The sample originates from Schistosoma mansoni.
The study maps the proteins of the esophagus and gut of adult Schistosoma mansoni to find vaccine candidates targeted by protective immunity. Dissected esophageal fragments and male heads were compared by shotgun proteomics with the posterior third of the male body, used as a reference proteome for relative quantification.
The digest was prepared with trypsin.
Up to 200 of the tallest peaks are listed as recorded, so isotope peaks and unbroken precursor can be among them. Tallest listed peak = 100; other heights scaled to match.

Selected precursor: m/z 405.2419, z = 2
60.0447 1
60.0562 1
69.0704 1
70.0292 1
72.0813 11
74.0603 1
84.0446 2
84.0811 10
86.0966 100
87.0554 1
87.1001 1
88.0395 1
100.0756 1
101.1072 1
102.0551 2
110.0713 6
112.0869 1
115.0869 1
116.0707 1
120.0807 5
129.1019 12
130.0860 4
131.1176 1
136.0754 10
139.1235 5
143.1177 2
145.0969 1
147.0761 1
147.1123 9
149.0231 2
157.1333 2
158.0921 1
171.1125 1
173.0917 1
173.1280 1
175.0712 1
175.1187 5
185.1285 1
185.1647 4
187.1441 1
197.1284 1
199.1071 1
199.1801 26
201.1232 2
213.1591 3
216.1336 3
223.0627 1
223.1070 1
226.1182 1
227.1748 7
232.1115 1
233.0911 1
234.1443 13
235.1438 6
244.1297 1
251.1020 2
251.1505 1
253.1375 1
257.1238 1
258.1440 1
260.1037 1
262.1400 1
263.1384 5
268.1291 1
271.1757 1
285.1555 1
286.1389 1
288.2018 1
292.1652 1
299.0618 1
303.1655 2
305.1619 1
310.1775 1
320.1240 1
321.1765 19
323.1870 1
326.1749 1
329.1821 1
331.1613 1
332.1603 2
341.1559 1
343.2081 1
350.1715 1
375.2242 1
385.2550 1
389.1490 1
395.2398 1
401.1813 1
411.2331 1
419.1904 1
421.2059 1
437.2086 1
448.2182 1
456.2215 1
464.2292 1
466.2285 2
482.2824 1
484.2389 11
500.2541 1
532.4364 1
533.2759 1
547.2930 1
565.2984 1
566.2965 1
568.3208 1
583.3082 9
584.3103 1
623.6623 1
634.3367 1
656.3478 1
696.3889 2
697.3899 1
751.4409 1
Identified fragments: y1 +K = 147.1123; y2 +S = 234.1443; y3 +S = 321.1765; y4 +Y = 484.2389; y5 +V = 583.3082; y6 +L = 696.3889; b2 +LL = 227.1748; y1-H2O = 129.1019; y1-NH3 = 130.0860; y2-H2O = 216.1336; y3-H2O = 303.1655; y4-H2O = 466.2285; y5-H2O = 565.2984; a2 = 199.1801; int SS-CO = 147.0761; int SS = 175.0712; int LV-CO = 185.1647; int LV = 213.1591; int YS-CO = 223.1070; int YS-H2O = 233.0911; int VY-CO = 235.1438; int YS = 251.1020; int VY = 263.1384; int VYS-H2O = 332.1603; int VYS = 350.1715; Imm-S = 60.0447; Imm-V = 72.0813; Imm-K-NH3 = 84.0811; Imm-L/I = 86.0966; Imm-K = 101.1072; Imm-Y = 136.0754; Imm-L/I+i = 87.1001; y5-H2O+i = 566.2965; y5+i = 584.3103; y6+i = 697.3899
Interpretation: LLVYSSK, probability 99%
Modified residues: none
Mass error: -0.3 ppm
Share of listed intensity explained: 80%
Protein's organism: Schistosoma mansoni